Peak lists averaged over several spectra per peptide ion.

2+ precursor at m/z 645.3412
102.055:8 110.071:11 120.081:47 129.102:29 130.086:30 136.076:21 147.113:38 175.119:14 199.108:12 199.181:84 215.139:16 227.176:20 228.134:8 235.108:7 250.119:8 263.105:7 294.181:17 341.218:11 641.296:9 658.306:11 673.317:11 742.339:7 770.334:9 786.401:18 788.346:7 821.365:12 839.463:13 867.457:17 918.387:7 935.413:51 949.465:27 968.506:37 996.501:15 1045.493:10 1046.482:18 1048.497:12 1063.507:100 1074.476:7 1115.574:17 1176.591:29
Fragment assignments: 147.113 = y1; 294.181 = y2; 673.317 = y5; 786.401 = y6; 949.465 = y7; 1063.507 = y8; 1176.591 = y9; 227.176 = b2; 341.218 = b3; 867.457 = b7; 996.501 = b8; 129.102 = y1-18; 130.086 = y1-17; 1045.493 = y8-18; 1046.482 = y8-17; 199.181 = a2; 839.463 = a7; 968.506 = a8; 228.134 = int IN; 102.055 = imm. E; 120.081 = imm. F; 136.076 = imm. Y
Match: LINYLVEEFK + a sodium ion in place of a proton (+21.982 Da) (site open)
Posterior probability: 99%
Source protein: Chaperone protein DnaK (dnaK, P0A6Y8)

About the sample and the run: Sample species: Escherichia coli. The fragments were produced by HCD.